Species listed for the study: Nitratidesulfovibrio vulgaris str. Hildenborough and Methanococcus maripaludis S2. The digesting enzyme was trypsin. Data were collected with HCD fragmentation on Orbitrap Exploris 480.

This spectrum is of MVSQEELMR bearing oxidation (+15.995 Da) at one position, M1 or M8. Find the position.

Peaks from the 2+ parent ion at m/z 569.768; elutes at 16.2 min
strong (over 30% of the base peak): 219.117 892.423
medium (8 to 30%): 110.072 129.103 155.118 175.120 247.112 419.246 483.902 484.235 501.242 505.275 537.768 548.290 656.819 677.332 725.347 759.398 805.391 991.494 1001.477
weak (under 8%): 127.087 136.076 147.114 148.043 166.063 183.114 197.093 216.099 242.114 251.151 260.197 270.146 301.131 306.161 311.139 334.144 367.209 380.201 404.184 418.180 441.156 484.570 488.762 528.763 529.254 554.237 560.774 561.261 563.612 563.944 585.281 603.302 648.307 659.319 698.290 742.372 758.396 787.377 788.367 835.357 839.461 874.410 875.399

The modification is placed on M1, which gives M(+15.99)VSQEELMR. Checked against y5 at 677.332, y6 at 805.391 and y7 at 892.423: M1 fits, no fit for M8.

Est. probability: 0.99
Peak labels: 175.120: y1, 306.161: y2, 419.246: y3, 548.290: y4, 677.332: y5, 805.391: y6, 892.423: y7, 991.494: y8, 247.112: b2, 334.144: b3, 659.319: y5-H2O, 787.377: y6-H2O, 788.367: y6-NH3, 874.410: y7-H2O, 875.399: y7-NH3, 183.114: b2-CH4SO, 270.146: b3-CH4SO, 219.117: a2, 537.768: precursor-CH4SO++, 216.099: internal SQ